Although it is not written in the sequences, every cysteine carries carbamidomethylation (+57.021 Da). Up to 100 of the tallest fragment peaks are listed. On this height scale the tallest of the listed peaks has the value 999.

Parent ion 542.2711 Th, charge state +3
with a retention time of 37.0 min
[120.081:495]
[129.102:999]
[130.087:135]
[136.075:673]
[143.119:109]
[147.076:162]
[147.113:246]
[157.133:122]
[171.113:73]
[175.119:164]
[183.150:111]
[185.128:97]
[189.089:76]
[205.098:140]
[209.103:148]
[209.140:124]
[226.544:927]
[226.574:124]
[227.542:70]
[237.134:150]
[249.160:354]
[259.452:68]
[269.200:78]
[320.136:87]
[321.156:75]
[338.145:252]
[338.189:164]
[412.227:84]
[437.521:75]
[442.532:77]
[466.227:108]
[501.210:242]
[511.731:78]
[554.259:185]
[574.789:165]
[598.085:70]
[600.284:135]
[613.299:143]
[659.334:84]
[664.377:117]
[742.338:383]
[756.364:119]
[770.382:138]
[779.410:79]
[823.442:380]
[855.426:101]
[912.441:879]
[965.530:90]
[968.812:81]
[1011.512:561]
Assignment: IYEAHVGISTSEYR
Match probability: 0.99
Other candidates: none
Modifications: none; Precursor error: +1.3 ppm; Cleavages seen: 9 of 13; Source protein: 1,4-alpha-glucan-branching enzyme (FOMPIDRAFT_61895, S8F0M0)
Assignments: 175.12 -> y1, 338.19 -> y2, 554.26 -> y4, 742.34 -> y6, 855.43 -> y7, 912.44 -> y8, 1011.51 -> y9, 574.79 -> y10^2+, 756.36 -> y13^2+, 770.38 -> b7, 321.16 -> y2-NH3, 249.16 -> a2, 320.14 -> internal EAH-H2O, 338.15 -> internal EAH, 501.21 -> internal YEAH, 136.08 -> immonium Y

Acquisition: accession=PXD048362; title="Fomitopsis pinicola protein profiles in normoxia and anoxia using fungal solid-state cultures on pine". Biological source: Fomitopsis pinicola. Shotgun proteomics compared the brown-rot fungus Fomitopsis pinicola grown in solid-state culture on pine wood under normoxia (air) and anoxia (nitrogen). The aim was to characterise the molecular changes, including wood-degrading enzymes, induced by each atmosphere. Proteins were cut into peptides with trypsin. The instrument was Orbitrap Exploris 480.